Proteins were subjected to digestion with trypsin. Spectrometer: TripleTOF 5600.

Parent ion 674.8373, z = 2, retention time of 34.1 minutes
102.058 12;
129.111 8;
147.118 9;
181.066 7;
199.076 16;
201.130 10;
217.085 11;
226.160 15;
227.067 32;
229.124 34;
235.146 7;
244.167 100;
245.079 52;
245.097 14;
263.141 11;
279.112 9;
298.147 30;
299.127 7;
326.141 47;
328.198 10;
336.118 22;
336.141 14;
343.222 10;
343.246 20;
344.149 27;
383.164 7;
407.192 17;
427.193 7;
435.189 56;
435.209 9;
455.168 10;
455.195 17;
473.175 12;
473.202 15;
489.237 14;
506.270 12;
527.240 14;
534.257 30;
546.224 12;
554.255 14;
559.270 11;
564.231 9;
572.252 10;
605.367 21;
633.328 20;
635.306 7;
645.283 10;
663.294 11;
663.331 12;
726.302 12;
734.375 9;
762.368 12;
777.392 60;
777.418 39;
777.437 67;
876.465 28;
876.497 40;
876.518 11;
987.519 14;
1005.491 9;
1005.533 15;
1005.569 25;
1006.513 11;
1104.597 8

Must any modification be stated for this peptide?
None to report.

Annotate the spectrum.
a(1) = 102.058, y(1) = 147.118, a(2) = 217.085, y(2)-H2O = 226.160, b(2)-H2O = 227.067, y(2) = 244.167, b(2) = 245.079, b(3)-H2O = 326.141, int. GDY = 336.118, y(3) = 343.246, b(3) = 344.149, int. VGDY = 435.189, b(4)-H2O = 455.168, b(4) = 473.175, b(5)-H2O = 554.255, b(5) = 572.252, y(5) = 605.367, b(7)-H2O = 726.302, y(7) = 777.418, y(8) = 876.497, y(9)-H2O = 987.519, y(9) = 1005.533, y(10) = 1104.597

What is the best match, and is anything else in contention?
EDVEVGDYVVPK
Certainty: near certain

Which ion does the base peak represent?
Ion: y(2). m/z: 244.167. Corresponds to the last 2 residues (PK), charge 1+.

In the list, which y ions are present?
y1, y2, y3, y5, y7, y8, y9 and y10.